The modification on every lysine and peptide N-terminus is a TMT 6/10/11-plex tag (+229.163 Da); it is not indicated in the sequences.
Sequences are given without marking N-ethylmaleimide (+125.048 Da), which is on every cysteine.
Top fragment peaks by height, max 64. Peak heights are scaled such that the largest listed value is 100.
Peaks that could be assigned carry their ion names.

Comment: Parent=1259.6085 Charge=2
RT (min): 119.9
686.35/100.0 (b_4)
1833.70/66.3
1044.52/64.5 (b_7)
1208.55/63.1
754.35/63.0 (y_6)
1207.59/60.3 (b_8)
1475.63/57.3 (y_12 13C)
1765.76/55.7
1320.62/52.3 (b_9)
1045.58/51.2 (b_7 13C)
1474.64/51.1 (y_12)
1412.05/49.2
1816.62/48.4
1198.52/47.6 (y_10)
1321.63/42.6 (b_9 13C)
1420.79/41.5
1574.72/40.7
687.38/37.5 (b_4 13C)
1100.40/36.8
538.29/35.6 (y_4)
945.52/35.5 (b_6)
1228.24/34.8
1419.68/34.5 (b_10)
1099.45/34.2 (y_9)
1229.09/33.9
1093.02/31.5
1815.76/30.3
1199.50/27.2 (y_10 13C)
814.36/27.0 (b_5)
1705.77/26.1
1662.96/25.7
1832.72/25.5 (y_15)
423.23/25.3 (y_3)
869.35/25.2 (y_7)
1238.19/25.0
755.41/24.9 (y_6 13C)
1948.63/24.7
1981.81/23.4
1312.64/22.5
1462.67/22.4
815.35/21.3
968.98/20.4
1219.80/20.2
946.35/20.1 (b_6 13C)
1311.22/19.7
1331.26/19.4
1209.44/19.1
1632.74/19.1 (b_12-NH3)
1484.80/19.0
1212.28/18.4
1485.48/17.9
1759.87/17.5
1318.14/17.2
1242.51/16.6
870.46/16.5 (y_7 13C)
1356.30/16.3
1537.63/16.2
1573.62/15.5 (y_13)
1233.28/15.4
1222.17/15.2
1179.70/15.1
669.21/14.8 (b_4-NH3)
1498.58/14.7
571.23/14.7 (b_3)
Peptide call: NNIDQMVYIVTEDTDDFTR
Conf.: 99%
Chemical formula: C105[13C]4H169N26[15N]O39S
Monoisotopic mass: 2517.1896 Da
Precursor mass error: +5.1 ppm
Matched intensity: 50%
Bonds covered: 12 of 18
Precursor neutral mass: 2517.202 Da
Residues the ladder does not order: N1-I3, T11-E12, T14-D15, F17-R19

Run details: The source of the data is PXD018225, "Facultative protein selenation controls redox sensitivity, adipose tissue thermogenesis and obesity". Species: Mus musculus. Protease for the digest: trypsin. Measured on LTQ Orbitrap Velos (CID). Fragment tolerance: 0.5 m/z.